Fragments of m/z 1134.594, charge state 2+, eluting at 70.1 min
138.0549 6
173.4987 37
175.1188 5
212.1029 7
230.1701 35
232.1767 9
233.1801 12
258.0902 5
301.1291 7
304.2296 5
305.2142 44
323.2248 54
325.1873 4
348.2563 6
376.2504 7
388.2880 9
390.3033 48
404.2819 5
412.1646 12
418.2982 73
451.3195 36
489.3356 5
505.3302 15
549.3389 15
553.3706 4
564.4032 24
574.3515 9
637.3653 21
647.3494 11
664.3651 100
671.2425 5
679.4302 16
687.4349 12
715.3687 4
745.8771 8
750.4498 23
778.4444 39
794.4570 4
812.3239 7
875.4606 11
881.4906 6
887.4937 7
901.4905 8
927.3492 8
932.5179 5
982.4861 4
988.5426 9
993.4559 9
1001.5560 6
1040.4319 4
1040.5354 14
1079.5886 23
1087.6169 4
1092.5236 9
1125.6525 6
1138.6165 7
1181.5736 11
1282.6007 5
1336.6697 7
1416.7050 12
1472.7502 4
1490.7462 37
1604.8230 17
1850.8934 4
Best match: [+304.2071]-LSC[+57.0215]IPGPC[+57.0215]PTSDDLK[+304.2071] - very high, 99%
Modified residues: a TMTpro tag on the N-terminus, carbamidomethylation on C3, carbamidomethylation on C8 and a TMTpro tag on K15; Calculated mass: 2267.1787 Da; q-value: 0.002; Observed mass: 2267.173 Da; Stretches of unproven order: C3-I4, P5-G6, P7-C8, P9-T10
Fragment annotation:
138.0549 6 unknown
173.4987 37 unknown
175.1188 5 unknown
212.1029 7 unknown
230.1701 35 unknown
232.1767 9 unknown
233.1801 12 unknown
258.0902 5 unknown
301.1291 7 unknown
304.2296 5 unknown
305.2142 44 tag ion
323.2248 54 unknown
325.1873 4 unknown
348.2563 6 unknown
376.2504 7 unknown
388.2880 9 unknown
390.3033 48 a1
404.2819 5 unknown
412.1646 12 int. PGPC[+57.0215]
418.2982 73 b1
451.3195 36 y1
489.3356 5 unknown
505.3302 15 b2
549.3389 15 unknown
553.3706 4 unknown
564.4032 24 y2
574.3515 9 unknown
637.3653 21 a3
647.3494 11 b3-H2O
664.3651 100 unknown
671.2425 5 unknown
679.4302 16 y3
687.4349 12 unknown
715.3687 4 unknown
745.8771 8 y11²⁺
750.4498 23 a4
778.4444 39 b4
794.4570 4 y4
812.3239 7 unknown
875.4606 11 unknown
881.4906 6 y5
887.4937 7 unknown
901.4905 8 unknown
927.3492 8 unknown
932.5179 5 b6
982.4861 4 unknown
988.5426 9 unknown
993.4559 9 unknown
1001.5560 6 unknown
1040.4319 4 unknown
1040.5354 14 unknown
1079.5886 23 y7
1087.6169 4 unknown
1092.5236 9 unknown
1125.6525 6 unknown
1138.6165 7 unknown
1181.5736 11 unknown
1282.6007 5 unknown
1336.6697 7 y9
1416.7050 12 unknown
1472.7502 4 unknown
1490.7462 37 y11
1604.8230 17 unknown
1850.8934 4 y14

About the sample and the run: The sample analysed here came from Rattus norvegicus. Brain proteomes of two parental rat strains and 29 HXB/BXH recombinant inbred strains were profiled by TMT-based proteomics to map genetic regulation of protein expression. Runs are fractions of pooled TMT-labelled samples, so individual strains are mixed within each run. The sample: material: whole brain. The protease here was trypsin. The instrument was Orbitrap Fusion, and the fragmentation method was HCD.